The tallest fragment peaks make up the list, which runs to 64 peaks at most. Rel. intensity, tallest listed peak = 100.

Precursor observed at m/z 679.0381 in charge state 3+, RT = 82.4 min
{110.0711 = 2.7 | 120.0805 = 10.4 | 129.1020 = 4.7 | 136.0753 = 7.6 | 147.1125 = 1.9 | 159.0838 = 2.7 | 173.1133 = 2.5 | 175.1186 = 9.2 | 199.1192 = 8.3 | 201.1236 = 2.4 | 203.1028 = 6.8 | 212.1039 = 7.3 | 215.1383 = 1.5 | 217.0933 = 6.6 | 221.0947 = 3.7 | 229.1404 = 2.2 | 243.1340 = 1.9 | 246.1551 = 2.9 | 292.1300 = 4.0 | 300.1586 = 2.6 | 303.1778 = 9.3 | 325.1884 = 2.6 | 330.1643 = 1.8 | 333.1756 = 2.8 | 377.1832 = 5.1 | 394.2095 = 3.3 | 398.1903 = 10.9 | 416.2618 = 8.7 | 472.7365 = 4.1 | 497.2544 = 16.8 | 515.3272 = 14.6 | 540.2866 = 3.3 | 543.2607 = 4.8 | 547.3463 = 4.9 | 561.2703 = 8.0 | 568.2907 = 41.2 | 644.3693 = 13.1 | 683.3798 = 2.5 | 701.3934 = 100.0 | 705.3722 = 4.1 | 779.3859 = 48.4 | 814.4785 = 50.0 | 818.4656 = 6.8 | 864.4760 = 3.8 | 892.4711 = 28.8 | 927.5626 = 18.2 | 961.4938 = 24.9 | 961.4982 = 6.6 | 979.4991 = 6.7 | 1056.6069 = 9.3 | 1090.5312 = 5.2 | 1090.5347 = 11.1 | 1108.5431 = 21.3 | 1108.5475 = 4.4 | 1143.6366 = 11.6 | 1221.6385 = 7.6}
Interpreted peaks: 175.12: y1+; 246.16: y2+; 303.18: y3+; 416.26: y4+; 515.33: y5+; 644.37: y6+; 701.39: y7+; 814.48: y8+; 927.56: y9+; 1056.61: y10+; 1143.64: y11+; 398.19: b3+; 497.25: b4+; 568.29: b5+; 333.18: b6++; 779.39: b7+; 892.47: b8+; 979.50: b9+; 1108.55: b10+; 1221.64: b11+; 683.38: y7-H2O+; 961.49: b9-H2O+; 1090.53: b10-H2O+; 864.48: a8+; 201.12: int. LS; 212.10: int. PN; 215.14: int. EL-CO; 243.13: int. EL; 325.19: int. PNL; 330.16: int. LSE; 110.07: immonium H
Assignment: M[+15.9949]HLVAPNLSELIGEVIGAR
How sure: 99%
Mods: oxidation on M1
Elemental formula: C89H151N25O27S
Calculated monoisotopic mass: 2034.0932 Da
Measured neutral mass: 2034.092 Da

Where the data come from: Protease: trypsin.